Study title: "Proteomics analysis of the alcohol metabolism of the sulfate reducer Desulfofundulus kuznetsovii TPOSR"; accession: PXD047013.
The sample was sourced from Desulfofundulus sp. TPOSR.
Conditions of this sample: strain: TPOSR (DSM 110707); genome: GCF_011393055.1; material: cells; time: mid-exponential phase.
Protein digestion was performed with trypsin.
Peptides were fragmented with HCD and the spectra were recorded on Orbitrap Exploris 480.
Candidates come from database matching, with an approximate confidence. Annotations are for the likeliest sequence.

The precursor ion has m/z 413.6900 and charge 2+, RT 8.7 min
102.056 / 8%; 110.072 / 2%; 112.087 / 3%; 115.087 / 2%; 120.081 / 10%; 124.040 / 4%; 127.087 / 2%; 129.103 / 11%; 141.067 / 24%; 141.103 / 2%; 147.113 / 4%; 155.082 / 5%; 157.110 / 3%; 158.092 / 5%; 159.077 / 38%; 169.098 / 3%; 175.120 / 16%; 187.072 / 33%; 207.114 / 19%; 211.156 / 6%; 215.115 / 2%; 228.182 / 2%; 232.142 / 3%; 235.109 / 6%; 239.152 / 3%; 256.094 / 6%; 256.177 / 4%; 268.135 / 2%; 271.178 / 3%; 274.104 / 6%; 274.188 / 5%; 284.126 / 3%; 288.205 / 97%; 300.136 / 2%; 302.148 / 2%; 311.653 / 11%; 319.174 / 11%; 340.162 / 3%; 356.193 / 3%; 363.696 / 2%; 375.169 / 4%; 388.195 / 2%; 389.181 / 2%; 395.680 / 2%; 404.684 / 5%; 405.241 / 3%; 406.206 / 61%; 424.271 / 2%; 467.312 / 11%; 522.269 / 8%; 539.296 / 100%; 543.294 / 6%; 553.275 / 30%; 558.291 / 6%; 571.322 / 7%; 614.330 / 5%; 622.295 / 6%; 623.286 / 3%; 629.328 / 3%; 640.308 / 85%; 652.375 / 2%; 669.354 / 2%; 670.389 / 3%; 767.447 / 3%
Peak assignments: y(1) +R (175.120) | y(2) +G (232.142) | y(3) +S (319.174) | y(4) +S (406.206) | y(5) +F (553.275) | y(6) +S (640.308) | b(2) +GE (187.072) | b(3) +S (274.104) | y(1)-H2O (157.110) | y(1)-NH3 (158.092) | y(2)-NH3 (215.115) | y(3)-NH3 (302.148) | y(4)-H2O (388.195) | y(4)-NH3 (389.181) | y(5)-H2O^2+ (268.135) | y(6)-H2O (622.295) | y(6)-NH3 (623.286) | y(6)-H2O^2+ (311.653) | b(3)-H2O (256.094) | a(2) (159.077) | p-H2O^2+ (404.684) | SF-CO internal (207.114) | SF internal (235.109) | imm E (102.056) | imm R-NH3 (112.087) | imm F (120.081)
Top candidate: GESFSSGR [99%]
Modifications: none; Molecular formula: C33H51N11O14; Monoisotopic mass: 825.3617 Da; Intensity explained: 52%; Bond coverage: 6 of 7; Protein: DUF4350 domain-containing protein (SAMN02745219_00205, A0A1M6AN28); Measured neutral mass: 825.365 Da; Residues whose order the peaks leave open: G1-E2